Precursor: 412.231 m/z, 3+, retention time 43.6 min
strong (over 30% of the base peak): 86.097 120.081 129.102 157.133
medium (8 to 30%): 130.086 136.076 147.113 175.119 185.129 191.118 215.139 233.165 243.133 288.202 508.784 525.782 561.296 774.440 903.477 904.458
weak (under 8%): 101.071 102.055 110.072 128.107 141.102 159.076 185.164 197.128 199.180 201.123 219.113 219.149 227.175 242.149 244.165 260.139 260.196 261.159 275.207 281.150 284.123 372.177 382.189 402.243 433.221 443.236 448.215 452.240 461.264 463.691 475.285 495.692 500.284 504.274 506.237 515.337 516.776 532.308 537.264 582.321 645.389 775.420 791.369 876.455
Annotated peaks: 86.10 [L/I immonium], 120.08 [F immonium], 129.10 [y1-H2O], 233.17 [internal FL-CO], 191.12 [a2], 147.11 [y1], 215.14 [internal LE-CO], 130.09 [y1-NH3], 774.44 [y6], 243.13 [internal LE], 903.48 [y7], 508.78 [y8^2], 261.16 [internal FL], 219.11 [b2], 102.06 [E immonium], 582.32 [y9^2], 275.21 [y2], 452.24 [y7^2], 645.39 [y5], 101.07 [Q immonium], 242.15 [internal LQ], 532.31 [y4], 372.18 [internal LEE]
Peptide matches:
1) AFLEELQEKK: 90%
Mods: none
Protein match: Heat shock protein 75 kDa, mitochondrial (A0A7M7Q761)
Precursor neutral mass: 1233.671 Da
Order taken from the database: Q7-E8

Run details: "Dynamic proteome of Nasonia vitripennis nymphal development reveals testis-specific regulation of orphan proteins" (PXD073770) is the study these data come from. The biological source of the sample is Nasonia vitripennis. For digestion, trypsin was used. Analysis was carried out on Q Exactive HF.